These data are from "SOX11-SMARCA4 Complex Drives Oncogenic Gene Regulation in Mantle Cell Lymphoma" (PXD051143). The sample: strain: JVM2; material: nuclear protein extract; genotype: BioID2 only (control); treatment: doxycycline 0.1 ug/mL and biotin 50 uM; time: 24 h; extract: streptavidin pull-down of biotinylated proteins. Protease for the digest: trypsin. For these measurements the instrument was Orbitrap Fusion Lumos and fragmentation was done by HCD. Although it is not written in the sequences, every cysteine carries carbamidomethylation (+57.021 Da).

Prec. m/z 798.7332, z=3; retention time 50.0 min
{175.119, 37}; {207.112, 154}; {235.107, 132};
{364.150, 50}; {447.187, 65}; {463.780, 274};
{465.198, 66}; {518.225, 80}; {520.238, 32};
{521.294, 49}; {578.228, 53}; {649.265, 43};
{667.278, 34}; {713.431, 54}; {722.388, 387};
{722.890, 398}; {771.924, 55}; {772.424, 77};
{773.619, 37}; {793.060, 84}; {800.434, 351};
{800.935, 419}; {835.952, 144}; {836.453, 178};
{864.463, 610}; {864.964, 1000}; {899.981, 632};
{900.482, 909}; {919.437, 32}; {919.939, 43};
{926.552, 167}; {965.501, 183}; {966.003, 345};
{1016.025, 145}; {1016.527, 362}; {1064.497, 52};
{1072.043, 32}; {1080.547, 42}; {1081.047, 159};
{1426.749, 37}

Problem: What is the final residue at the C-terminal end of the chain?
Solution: R (arginine).

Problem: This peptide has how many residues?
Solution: Residues: 24.

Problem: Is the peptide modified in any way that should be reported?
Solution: Yes. The peptide carries the following: deamidation on N15.

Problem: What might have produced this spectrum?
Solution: AYETMAGAGVPFSAN[Deamidated]GRPLASGIR (prob. 99%)

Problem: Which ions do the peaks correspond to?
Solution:
| m/z | ion |
|---|---|
| 864.96 | y18^2 isotope |
| 900.48 | y19^2 isotope |
| 899.98 | y19^2 |
| 864.46 | y18^2 |
| 800.94 | y16^2 isotope |
| 722.89 | y14^2 isotope |
| 722.39 | y14^2 |
| 800.43 | y16^2 |
| 966.00 | y20^2 isotope |
| 463.78 | y9^2 |
| 965.50 | y20^2 |
| 836.45 | y17^2 isotope |
| 926.55 | y9 |
| 207.11 | a2 |
| 1016.03 | y21^2 |
| 835.95 | y17^2 |
| 235.11 | b2 |
| 793.06 | prec-NH3^3 |
| 518.23 | PFSAN[Deamidated] internal |
| 772.42 | y15^2 isotope |
| 465.20 | b4 |
| 447.19 | b4-H2O |
| 771.92 | y15^2 |
| 713.43 | y7 |
| 578.23 | b5-H2O |
| 364.15 | b3 |
| 521.29 | y10^2 |
| 649.27 | b6-H2O |
| 1080.55 | y22^2 |
| 175.12 | y1 |
| 1426.75 | y14-NH3 |
| 667.28 | b6 |
| 1072.04 | y22-NH3^2 |

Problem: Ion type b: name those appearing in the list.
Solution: b2, b3, b4 and b6.

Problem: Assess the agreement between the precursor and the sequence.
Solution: Against the calculated m/z of 798.7339, the error is -0.8 ppm.

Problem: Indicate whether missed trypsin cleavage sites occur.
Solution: It has none.

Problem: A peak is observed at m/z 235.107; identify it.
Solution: Peak m/z 235.107 -> b2: the first 2 residues (AY), charge 1+.